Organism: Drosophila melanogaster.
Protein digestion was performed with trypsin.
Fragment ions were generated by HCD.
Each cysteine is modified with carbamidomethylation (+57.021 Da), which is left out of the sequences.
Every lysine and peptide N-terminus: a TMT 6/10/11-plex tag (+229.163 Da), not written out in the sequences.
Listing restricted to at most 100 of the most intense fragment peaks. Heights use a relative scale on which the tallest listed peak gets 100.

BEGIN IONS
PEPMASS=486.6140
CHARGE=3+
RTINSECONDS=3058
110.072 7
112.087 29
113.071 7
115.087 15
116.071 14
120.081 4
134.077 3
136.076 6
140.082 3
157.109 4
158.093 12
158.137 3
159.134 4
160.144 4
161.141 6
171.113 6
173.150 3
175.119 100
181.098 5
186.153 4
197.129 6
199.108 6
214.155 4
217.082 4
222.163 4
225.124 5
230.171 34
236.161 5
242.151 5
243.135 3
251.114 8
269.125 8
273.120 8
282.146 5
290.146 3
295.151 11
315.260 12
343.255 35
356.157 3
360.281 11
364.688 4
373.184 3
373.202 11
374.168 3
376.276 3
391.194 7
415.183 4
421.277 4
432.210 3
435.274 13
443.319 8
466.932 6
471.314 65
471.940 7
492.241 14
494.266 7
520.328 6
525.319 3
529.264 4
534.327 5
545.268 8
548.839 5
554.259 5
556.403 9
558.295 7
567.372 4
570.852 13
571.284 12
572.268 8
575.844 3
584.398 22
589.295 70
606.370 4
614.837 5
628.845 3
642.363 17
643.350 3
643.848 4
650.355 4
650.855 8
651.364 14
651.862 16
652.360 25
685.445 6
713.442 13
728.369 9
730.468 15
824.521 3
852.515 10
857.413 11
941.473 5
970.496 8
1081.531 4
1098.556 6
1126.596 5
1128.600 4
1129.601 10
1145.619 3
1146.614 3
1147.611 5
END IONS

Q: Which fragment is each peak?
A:
m/z 175.119: y1
m/z 290.146: y2
m/z 391.194: y3
m/z 492.241: y4
m/z 589.295: y5
m/z 295.151: y5++
m/z 373.202: y6++
m/z 494.266: y8++
m/z 558.295: y9++
m/z 343.255: b1
m/z 471.314: b2
m/z 584.398: b3
m/z 713.442: b4
m/z 435.274: b5++
m/z 534.327: b7++
m/z 642.363: b9++
m/z 157.109: y1-H2O
m/z 158.093: y1-NH3
m/z 273.120: y2-NH3
m/z 373.184: y3-H2O
m/z 374.168: y3-NH3
m/z 571.284: y5-H2O
m/z 572.268: y5-NH3
m/z 728.369: y6-NH3
m/z 364.688: y6-NH3++
m/z 857.413: y7-NH3
m/z 970.496: y8-NH3
m/z 1098.556: y9-NH3
m/z 567.372: b3-NH3
m/z 852.515: b5-NH3
m/z 525.319: b7-H2O++
m/z 575.844: b8-H2O++
m/z 315.260: a1
m/z 443.319: a2
m/z 556.403: a3
m/z 685.445: a4
m/z 171.113: int. PT-CO
m/z 181.098: int. PT-H2O
m/z 199.108: int. PT
m/z 214.155: int. QL-CO
m/z 217.082: int. TD
m/z 225.124: int. LE-H2O
m/z 242.151: int. QL
m/z 243.135: int. LE
m/z 415.183: int. PTTD
m/z 112.087: immonium R-NH3
m/z 230.171: tag ion

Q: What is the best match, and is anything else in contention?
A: LQLERPTTDR (high, 99%)

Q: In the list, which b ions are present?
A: b1, b2, b3, b4, b5, b7 and b9.